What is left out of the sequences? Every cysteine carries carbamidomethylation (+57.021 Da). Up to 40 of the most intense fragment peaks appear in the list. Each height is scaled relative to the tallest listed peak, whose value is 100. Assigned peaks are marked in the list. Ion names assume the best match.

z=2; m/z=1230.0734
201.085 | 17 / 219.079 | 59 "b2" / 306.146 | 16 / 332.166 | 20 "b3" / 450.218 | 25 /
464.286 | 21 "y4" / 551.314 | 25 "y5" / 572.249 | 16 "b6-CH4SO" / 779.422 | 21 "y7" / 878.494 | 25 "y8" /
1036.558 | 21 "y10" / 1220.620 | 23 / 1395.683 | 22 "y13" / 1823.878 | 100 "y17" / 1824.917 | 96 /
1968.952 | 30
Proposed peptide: AM[+15.9949]ICGSPSMLEETSAVLDSFGLK
Confidence: highly likely
Alternatives: none
Elemental formula: C104H171N25O37S3
Calculated monoisotopic mass: 2458.1430 Da
Share of listed intensity explained: 61%
Bonds covered: 9 of 22
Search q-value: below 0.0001
Protein match: Ferredoxin--NADP reductase (fpr, Q9HYK7)
Protein positions: 216-238
Taxon: Pseudomonas aeruginosa
Observed mass: 2458.132 Da

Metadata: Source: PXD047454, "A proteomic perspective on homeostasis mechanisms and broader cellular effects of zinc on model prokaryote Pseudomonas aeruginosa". The analysed material came from Pseudomonas aeruginosa PAO1. The sample: material: cells; medium: M9 minimal medium; time: 16 h (mid-log phase). The protease used was trypsin. Spectrometer: Q Exactive.